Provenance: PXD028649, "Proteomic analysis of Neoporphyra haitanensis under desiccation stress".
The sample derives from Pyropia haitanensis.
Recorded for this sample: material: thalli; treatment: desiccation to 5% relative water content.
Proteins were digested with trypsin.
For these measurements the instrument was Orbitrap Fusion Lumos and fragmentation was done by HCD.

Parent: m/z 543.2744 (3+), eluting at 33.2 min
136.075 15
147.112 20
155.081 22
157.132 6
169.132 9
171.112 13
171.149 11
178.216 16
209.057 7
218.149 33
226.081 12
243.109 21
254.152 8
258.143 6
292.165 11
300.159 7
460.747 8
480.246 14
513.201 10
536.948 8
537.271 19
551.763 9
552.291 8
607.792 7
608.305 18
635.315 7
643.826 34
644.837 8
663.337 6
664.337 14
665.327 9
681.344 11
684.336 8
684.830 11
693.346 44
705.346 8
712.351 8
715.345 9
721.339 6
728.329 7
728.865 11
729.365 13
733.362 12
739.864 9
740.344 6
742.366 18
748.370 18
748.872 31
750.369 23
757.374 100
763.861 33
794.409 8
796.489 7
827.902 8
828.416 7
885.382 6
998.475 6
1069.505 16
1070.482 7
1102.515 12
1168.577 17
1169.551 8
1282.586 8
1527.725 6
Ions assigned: no ion series assigned
Candidates: no reliable match